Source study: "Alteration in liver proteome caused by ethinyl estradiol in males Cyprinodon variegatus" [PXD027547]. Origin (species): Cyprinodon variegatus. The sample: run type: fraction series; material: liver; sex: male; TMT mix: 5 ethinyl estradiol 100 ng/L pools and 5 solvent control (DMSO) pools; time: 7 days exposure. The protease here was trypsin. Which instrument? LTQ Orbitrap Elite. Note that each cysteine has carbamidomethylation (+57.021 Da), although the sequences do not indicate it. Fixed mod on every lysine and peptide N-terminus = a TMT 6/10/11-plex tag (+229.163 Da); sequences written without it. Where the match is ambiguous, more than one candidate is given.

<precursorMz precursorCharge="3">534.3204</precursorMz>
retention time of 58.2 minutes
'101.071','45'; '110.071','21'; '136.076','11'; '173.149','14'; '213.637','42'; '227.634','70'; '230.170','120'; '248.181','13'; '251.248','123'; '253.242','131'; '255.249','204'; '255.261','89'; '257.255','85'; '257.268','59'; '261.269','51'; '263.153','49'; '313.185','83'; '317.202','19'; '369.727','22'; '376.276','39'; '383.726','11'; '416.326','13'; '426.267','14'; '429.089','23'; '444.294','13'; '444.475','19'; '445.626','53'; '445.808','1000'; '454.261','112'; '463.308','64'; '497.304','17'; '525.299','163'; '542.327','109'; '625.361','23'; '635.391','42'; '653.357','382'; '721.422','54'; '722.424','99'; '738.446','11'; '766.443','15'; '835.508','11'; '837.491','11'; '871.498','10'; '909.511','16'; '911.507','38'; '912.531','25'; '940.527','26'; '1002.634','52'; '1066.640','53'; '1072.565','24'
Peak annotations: 376.276 = y1; 463.308 = y2; 635.391 = y4; 722.424 = y5; 835.508 = y6; 317.202 = b1; 454.261 = b2; 227.634 = b2^2; 525.299 = b3; 263.153 = b3^2; 653.357 = b4; 766.443 = b5; 383.726 = b5^2; 426.267 = a2; 497.304 = a3; 625.361 = a4; 738.446 = a5; 313.185 = int(AQI); 101.071 = imm. Q; 110.071 = imm. H; 230.170 = intact tag
Rank 1: SHAQIISTASK
Match confidence: confident
Also possible: n/a
Elemental formula: C64[13C]8H123N17[15N]2O21 | Precursor error: +2.7 ppm | Share of listed intensity explained: 37% | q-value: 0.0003 | Protein's organism: Cyprinodon variegatus | Neutral mass: 1599.939 Da | Order not shown by the fragments: T8-A9